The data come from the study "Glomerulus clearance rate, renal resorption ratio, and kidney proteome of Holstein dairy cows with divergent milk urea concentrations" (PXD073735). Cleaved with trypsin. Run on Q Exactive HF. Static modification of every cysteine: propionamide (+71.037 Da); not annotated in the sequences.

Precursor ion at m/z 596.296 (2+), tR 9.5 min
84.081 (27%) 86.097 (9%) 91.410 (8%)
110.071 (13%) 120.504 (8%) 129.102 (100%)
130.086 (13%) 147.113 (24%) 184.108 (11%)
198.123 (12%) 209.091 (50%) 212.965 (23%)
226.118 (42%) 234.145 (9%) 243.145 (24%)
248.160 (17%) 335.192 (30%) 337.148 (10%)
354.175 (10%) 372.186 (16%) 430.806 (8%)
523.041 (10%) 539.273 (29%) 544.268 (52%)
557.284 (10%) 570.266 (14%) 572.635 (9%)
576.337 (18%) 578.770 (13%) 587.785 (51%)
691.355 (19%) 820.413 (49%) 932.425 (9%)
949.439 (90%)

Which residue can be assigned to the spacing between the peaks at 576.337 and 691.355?
Between the peaks lies a gap of 115.018, matching aspartate (D), for which the residue mass is 115.027.

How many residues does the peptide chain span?
10 residues in total.

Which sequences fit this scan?
NKEEDLQSTK (high)

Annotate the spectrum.
129.10: y1-H2O
949.44: y8
587.79: precursor-NH3++
820.41: y7
226.12: b2-NH3
335.19: y3
539.27: y9++
84.08: immonium K-NH3
243.15: b2
147.11: y1
691.36: y6
576.34: y5
248.16: y2
372.19: b3
130.09: y1-NH3
354.18: b3-H2O
932.43: y8-NH3
86.10: immonium L/I

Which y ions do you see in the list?
y1, y2, y3, y5, y6, y7, y8 and y9.

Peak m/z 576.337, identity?
m/z 576.337 is labelled y5, which refers to the last 5 residues (LQSTK), charge 1+.

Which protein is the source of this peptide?
Endoplasmic reticulum lectin (ERLEC1, A0AAA9SSZ3), residues 291 to 300.

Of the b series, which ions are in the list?
b2 and b3.